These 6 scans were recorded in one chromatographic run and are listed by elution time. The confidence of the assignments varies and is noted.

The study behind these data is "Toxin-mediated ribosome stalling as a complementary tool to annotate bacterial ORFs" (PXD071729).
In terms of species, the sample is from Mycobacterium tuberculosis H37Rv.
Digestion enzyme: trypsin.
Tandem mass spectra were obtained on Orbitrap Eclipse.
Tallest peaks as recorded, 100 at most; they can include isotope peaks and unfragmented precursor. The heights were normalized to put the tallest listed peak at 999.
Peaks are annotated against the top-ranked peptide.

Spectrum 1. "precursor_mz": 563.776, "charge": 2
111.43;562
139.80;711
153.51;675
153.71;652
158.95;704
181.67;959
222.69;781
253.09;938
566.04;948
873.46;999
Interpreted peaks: 253.09 b2, 873.46 y9
Suggested sequence: HDAQVAANGSR via the M+1 peak (prob. 60%)

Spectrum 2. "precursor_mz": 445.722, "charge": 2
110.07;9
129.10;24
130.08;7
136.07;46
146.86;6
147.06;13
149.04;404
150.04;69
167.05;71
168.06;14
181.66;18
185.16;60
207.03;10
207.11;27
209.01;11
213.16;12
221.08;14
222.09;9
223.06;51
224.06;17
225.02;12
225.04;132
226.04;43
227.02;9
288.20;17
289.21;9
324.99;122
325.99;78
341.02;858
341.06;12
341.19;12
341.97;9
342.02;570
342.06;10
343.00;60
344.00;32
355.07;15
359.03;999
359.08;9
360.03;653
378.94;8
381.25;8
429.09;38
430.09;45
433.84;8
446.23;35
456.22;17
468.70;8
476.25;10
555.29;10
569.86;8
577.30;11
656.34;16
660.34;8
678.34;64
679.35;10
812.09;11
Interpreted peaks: 110.07 imm. H, 129.10 y1-H2O, 130.08 y1-NH3, 136.07 imm. Y, 207.11 a2, 341.19 y3, 456.22 y4, 555.29 y5, 656.34 y6
Suggested sequence: YATVN(+0.98)GHK (prob. 60%)

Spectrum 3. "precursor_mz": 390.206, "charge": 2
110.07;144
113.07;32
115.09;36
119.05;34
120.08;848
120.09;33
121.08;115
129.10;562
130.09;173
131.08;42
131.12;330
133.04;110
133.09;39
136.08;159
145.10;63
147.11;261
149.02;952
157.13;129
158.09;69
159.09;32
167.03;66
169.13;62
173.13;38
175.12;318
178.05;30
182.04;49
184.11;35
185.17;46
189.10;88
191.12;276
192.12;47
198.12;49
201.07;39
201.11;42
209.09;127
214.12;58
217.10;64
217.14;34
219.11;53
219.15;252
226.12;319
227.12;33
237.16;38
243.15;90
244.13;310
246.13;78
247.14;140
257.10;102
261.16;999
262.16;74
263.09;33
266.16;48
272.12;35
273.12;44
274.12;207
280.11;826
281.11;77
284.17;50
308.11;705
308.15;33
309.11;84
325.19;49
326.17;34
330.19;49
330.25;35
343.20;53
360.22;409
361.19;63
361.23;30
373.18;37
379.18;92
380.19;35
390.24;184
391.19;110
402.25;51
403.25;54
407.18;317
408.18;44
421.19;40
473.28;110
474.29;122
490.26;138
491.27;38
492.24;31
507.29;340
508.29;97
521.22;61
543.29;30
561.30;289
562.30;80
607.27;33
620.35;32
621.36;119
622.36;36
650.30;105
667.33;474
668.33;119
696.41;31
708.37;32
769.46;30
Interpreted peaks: 120.08 imm. F, 121.08 imm. F isotope, 158.09 y1-NH3, 175.12 y1, 191.12 a2, 192.12 a2 isotope, 201.11 b2-H2O, 219.11 b2, 273.12 y2-NH3, 490.26 b5, 491.27 b5 isotope, 543.29 y5-H2O, 561.30 y5, 562.30 y5 isotope, 708.37 y6
Suggested sequence: AFASLDR (prob. 40%)

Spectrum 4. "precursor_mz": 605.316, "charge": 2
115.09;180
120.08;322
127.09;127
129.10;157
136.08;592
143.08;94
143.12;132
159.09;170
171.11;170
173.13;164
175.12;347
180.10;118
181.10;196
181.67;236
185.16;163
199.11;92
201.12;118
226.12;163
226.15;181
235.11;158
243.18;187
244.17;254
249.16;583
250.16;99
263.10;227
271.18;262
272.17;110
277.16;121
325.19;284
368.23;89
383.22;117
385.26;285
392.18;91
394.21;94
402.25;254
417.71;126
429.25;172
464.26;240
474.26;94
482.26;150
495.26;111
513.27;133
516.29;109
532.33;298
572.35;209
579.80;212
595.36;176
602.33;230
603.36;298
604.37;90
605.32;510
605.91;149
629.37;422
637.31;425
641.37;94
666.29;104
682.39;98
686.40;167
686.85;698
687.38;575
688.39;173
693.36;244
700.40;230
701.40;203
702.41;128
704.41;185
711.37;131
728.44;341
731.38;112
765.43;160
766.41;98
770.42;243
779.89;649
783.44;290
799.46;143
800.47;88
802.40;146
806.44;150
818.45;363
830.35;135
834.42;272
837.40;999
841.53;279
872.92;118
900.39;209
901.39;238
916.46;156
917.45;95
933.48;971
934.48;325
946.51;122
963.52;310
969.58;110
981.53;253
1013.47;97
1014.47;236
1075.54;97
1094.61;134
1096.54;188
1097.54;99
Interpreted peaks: 120.08 imm. F, 136.08 imm. Y, 175.12 y1, 249.16 a2, 250.16 a2 isotope, 271.18 y2-NH3, 277.16 b2, 368.23 y3-NH3, 385.26 y3, 392.18 b3, 429.25 int AFPL, 532.33 y4, 603.36 y5, 604.37 y5 isotope, 605.32 parent^2+, 686.40 y6-H2O, 687.38 y6-NH3, 688.39 y6-NH3 isotope, 704.41 y6, 818.45 y7, 916.46 y8-NH3, 933.48 y8, 934.48 y8 isotope, 1096.54 y9, 1097.54 y9 isotope
Suggested sequence: LYDNTAFPLR (prob. 99%)

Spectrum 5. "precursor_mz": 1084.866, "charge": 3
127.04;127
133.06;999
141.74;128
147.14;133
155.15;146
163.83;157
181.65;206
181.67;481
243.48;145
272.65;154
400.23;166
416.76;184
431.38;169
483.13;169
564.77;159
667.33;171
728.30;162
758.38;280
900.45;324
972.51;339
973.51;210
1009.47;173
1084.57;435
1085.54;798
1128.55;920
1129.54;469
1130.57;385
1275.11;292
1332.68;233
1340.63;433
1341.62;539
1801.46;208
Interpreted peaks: 400.23 y3, 564.77 y11^2+, 758.38 y7, 900.45 y9, 1128.55 y11, 1340.63 y13
Suggested sequence: AGVSSFGVSGTNAHVVIEQAPDPMAAAGTEPQR via the M+1 peak (prob. 60%)

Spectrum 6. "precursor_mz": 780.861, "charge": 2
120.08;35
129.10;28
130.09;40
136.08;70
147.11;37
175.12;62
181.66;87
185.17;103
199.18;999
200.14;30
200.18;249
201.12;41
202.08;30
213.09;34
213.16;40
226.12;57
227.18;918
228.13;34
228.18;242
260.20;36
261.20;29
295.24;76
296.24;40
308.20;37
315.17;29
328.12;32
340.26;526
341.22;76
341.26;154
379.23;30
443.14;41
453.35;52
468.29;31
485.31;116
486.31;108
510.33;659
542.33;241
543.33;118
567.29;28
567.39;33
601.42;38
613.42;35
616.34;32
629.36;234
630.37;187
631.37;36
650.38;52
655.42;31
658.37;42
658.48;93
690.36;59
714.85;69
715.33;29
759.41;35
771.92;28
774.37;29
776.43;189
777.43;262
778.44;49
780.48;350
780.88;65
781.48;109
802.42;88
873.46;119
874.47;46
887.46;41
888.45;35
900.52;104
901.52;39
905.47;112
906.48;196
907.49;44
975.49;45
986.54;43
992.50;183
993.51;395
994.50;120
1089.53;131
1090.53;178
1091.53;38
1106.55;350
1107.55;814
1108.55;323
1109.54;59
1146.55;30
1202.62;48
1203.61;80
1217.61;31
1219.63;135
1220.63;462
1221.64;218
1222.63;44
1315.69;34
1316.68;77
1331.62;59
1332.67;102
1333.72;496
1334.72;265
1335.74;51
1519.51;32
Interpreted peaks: 175.12 y1, 616.34 y5, 714.85 y12^2+, 802.42 y6, 873.46 y7, 986.54 y8, 1331.62 y11
Suggested sequence: MPDDDLAWNDLVR via the M+1 peak (prob. 60%)